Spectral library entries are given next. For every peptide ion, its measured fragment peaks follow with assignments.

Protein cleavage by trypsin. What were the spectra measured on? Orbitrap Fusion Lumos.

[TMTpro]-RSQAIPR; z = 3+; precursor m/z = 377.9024
112.087	7	immonium R-NH3
140.082	6	?
175.119	20	y1
212.139	5	?
226.815	7	?
226.831	4	?
231.162	5	b1²⁺
255.145	39	y2-NH3
272.172	39	y2
322.241	4	?
360.228	21	?
371.899	4	p-H2O³⁺
374.225	26	b4²⁺
385.256	15	y3
416.770	26	?
430.768	21	b5²⁺
456.293	27	y4
477.269	22	?
485.781	91	?
486.281	100	?
487.785	36	?
488.790	44	?
489.291	48	?
500.278	13	?
501.782	5	?
503.288	9	?
531.321	9	b2-NH3
548.348	7	b2
567.325	11	y5-NH3
584.353	11	y5
586.308	5	?
587.305	6	?
659.381	5	b3-NH3
671.385	45	y6
677.416	4	?
699.390	11	?
703.399	4	?
706.411	6	?
730.417	5	b4-NH3
810.459	7	?
Certainty: 99%

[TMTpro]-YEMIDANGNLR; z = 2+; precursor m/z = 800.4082
175.118	14	y1
226.821	38	?
230.170	7	?
233.180	4	?
305.214	8	tag ion
323.225	4	?
385.219	7	y3-NH3
440.282	8	a1
451.319	5	?
459.265	7	y4
468.277	17	b1
473.303	4	?
556.281	5	y5-NH3
597.319	16	b2
644.346	89	y6
728.358	15	b3
742.348	4	y7-NH3
759.373	7	y7
791.903	6	?
841.443	7	b4
872.454	5	y8
956.471	16	b5
957.472	19	b5 isotope
1003.498	9	y9
1004.499	15	?
1028.510	5	?
1132.535	6	y10
1133.542	15	?
1296.596	10	?
1313.611	4	?
1368.629	7	?
1371.647	8	?
1422.651	23	?
1427.662	11	?
1428.670	12	?
1438.677	13	?
1439.675	100	?
1443.685	38	?
1444.691	39	?
1445.692	85	?
Certainty: 99%